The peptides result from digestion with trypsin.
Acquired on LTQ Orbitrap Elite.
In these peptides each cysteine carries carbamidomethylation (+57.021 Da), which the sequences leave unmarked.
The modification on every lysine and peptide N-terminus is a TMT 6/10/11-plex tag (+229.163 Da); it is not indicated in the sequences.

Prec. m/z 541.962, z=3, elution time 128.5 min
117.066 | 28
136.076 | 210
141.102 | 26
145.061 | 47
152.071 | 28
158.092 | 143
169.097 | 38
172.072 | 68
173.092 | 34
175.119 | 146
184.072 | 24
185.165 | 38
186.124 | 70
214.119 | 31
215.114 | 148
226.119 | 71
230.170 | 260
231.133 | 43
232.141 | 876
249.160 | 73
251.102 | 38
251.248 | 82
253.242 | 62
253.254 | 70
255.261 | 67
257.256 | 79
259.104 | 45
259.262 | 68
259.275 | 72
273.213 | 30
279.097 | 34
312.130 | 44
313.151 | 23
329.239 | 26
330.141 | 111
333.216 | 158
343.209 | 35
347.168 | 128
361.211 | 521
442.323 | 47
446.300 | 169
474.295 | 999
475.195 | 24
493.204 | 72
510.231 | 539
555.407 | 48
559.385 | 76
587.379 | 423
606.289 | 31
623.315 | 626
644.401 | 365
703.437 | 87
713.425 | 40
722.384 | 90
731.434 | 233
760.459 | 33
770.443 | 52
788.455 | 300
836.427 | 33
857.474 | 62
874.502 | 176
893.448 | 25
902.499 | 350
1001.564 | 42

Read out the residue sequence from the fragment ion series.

Precursor: m/z 541.962; charge: 3+; neutral mass: 1622.864 Da.

With water plus a proton (19.018) as the starting point, the y ladder from the C-terminus reads:
y1 175.119: +156.101 = R
y2 232.141: +57.022 = G
y3 347.168: +115.027 = D
y4 510.231: +163.063 = Y
y5 623.315: +113.084 = L/I
y6 722.384: +99.069 = V
y7 836.427: +114.043 = N
y8 893.448: +57.021 = G
End of the y ladder to MH+: 730.42 = a gap that this step does not resolve

The b series goes from the N-terminus, and its starting value is a proton (1.007):
b1 361.211: +360.204 = M with the terminal +229.16
b2 474.295: +113.084 = L/I
b3 587.379: +113.084 = L/I
b4 644.401: +57.022 = G
b5 731.434: +87.033 = S
b6 788.455: +57.021 = G
b7 902.499: +114.044 = N
b8 1001.564: +99.065 = V

It matches MLIGSGNVIYDGR, which is 1622.865 Da by calculation. The steps do not tell L from I, so the letters chosen there are not shown by the ladders.

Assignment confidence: very high, 99%
Ions assigned: int. GS-CO at 117.066, Imm-Y at 136.076, int. GS at 145.061, y1-NH3 at 158.092, int. GN at 172.072, y1 at 175.119, int. NV-CO at 186.124, int. NV at 214.119, y2-NH3 at 215.114, cleaved tag at 230.170, y2 at 232.141, int. YD-CO at 251.102, int. SGN at 259.104, int. YD at 279.097, y3-NH3 at 330.141, a1 at 333.216, y3 at 347.168, b1 at 361.211, a2 at 446.300, b2 at 474.295, y4-NH3 at 493.204, y4 at 510.231, a3 at 559.385, b3 at 587.379, y5-NH3 at 606.289, y5 at 623.315, b4 at 644.401, a5 at 703.437, b5-H2O at 713.425, y6 at 722.384, b5 at 731.434, a6 at 760.459, b6-H2O at 770.443, b6 at 788.455, y7 at 836.427, a7 at 874.502, y8 at 893.448, b7 at 902.499, b8 at 1001.564